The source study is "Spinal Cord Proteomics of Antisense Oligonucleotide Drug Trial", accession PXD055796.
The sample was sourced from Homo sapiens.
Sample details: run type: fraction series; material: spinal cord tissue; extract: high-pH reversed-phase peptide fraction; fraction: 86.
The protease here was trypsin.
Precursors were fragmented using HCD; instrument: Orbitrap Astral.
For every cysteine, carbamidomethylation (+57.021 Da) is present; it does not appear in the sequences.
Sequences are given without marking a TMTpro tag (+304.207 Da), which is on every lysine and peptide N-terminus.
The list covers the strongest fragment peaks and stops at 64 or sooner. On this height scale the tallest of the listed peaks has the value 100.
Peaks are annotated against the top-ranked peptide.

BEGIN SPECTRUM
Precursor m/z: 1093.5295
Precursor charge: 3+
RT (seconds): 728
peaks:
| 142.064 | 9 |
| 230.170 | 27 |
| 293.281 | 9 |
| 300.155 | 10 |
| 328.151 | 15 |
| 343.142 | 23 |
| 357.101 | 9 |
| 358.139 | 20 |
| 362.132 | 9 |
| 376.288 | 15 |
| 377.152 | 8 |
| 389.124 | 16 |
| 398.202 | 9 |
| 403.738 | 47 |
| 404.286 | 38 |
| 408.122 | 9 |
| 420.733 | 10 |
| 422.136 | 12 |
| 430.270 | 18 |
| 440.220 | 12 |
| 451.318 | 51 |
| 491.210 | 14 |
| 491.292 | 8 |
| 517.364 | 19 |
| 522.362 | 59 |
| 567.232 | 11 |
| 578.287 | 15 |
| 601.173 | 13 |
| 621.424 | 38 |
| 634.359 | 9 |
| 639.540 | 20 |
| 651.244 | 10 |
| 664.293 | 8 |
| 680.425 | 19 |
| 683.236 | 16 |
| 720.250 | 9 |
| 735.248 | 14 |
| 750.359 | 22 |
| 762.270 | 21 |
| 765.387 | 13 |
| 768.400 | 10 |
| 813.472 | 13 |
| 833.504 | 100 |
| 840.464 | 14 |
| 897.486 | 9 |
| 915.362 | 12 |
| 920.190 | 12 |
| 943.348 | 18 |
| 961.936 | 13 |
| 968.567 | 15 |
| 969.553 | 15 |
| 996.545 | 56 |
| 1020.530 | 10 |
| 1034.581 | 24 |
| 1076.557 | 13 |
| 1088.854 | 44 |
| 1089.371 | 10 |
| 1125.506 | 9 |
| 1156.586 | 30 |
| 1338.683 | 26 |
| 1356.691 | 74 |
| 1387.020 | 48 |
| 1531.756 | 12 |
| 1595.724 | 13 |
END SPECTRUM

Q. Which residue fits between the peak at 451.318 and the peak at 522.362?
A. The match is alanine (A): gap 71.044, residue mass 71.037.

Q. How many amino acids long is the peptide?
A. It has 22 residues.

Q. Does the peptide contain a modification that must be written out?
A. Yes. Modification(s): oxidation on M17.

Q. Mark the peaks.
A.
| m/z | ion |
|---|---|
| 451.32 | y1 |
| 522.36 | y2 |
| 621.42 | y3 |
| 833.50 | y5 |
| 1595.72 | y10 |
| 961.94 | y13^2+ |
| 404.29 | b1 |
| 517.36 | b2 |
| 680.43 | b3 |
| 840.46 | b4 |
| 897.49 | b5 |
| 996.55 | b6 |
| 1156.59 | b7 |
| 1356.69 | b9 |
| 1338.68 | b9-H2O |
| 376.29 | a1 |
| 328.15 | int PTE |
| 491.21 | int PTEY |
| 651.24 | int PTEYC |

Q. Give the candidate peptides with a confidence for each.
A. VLYCGVCSLPTEYCEYM[Oxidation]PDVAK (prob. 99%)

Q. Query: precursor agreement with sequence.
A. Compared with the calculated m/z (1093.5294), the error amounts to +0.1 ppm.

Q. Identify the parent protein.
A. Density-regulated protein (DENR, O43583), residues 31 to 52.

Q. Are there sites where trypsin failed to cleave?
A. No missed sites.